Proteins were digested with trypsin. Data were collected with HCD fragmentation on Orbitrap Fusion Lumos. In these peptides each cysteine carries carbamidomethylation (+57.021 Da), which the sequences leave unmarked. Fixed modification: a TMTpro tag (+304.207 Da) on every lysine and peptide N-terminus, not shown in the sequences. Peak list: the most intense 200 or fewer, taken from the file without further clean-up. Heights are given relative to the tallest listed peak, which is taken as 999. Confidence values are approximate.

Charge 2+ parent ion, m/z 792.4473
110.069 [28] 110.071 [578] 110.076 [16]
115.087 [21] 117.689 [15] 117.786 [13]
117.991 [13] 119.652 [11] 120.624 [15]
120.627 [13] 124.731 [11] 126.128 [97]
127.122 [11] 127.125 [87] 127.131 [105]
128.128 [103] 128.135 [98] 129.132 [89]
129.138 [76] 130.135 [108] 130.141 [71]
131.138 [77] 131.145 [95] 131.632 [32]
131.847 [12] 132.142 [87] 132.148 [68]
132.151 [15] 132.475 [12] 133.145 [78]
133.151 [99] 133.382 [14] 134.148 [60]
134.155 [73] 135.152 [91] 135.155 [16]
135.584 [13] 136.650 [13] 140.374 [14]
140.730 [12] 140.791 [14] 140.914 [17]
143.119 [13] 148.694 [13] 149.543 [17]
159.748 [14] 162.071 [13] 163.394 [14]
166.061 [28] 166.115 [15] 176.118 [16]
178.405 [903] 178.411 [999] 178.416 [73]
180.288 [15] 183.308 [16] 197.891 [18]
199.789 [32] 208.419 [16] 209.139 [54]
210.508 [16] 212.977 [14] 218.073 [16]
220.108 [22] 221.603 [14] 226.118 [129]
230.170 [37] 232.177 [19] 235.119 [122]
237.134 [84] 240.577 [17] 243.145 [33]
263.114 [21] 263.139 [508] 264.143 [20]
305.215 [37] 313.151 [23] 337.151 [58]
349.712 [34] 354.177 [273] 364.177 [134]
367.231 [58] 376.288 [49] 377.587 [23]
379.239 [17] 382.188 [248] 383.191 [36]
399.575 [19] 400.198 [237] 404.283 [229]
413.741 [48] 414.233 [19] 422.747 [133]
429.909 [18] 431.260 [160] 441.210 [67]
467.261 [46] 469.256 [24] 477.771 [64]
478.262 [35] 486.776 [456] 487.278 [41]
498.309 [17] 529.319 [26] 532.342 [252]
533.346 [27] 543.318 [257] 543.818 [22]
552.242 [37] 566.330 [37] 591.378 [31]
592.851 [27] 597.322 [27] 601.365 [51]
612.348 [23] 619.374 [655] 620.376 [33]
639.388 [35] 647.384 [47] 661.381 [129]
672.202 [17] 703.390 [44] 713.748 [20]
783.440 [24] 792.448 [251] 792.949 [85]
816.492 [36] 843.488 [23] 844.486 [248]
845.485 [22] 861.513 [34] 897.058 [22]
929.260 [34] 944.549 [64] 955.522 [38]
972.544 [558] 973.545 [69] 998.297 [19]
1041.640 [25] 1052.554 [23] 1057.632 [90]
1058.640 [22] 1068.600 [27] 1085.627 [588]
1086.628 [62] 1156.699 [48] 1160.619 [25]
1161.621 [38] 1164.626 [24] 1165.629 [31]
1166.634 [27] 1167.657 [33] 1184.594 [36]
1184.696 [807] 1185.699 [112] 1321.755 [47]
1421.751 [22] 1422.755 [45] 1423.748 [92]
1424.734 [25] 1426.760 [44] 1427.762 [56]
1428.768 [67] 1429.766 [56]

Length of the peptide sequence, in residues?
It has 11 residues.

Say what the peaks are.
y2 = 263.139 | y3 = 400.198 | y5 = 612.348 | y9 = 1052.554 | b1 = 404.283 | b2 = 532.342 | b3 = 619.374 | b5 = 844.486 | b6 = 972.544 | b7 = 1085.627 | b8 = 1184.696 | b9 = 1321.755 | b9++ = 661.381 | y3-H2O = 382.188 | b3-H2O = 601.365 | b6-NH3 = 955.522 | b7-NH3 = 1068.600 | a1 = 376.288 | a3 = 591.378 | a5 = 816.492 | a6 = 944.549 | a7 = 1057.632 | a8 = 1156.699 | precursor-H2O++ = 783.440 | precursor++ = 792.448 | int(VH-CO) = 209.139 | int(PQ) = 226.118 | int(HP) = 235.119 | int(VH) = 237.134 | int(QSP) = 313.151 | int(PQQ) = 354.177 | int(QSPQ) = 441.210 | int(PQQI) = 467.261 | int(PQQIV) = 566.330 | int(PQQIVH) = 703.390 | imm H = 110.071 | cleaved tag = 305.215 | reporter = 126.128 | reporter = 127.122 | reporter = 127.125 | reporter = 127.131 | reporter = 128.128 | reporter = 128.135 | reporter = 129.132 | reporter = 129.138 | reporter = 130.135 | reporter = 130.141 | reporter = 131.138 | reporter = 131.145 | reporter = 132.142 | reporter = 132.148 | reporter = 132.151 | reporter = 133.145 | reporter = 133.151 | reporter = 134.148 | reporter = 134.155 | reporter = 135.152 | reporter = 135.155 | y2 isotope = 264.143 | y3-H2O isotope = 383.191 | b2 isotope = 533.346 | b3 isotope = 620.376 | precursor++ isotope = 792.949 | b5 isotope = 845.485 | b6 isotope = 973.545 | a7 isotope = 1058.640 | b7 isotope = 1086.628 | b8 isotope = 1185.699

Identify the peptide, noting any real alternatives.
VQSPQQIVHPF
How sure: confident

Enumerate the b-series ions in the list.
b1, b2, b3, b5, b6, b7, b8 and b9.

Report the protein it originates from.
Glutamine and serine-rich protein 1 (QSER1, Q2KHR3), residues 757 to 767.

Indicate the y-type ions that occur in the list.
y2, y3, y5 and y9.

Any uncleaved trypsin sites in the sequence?
No site was missed.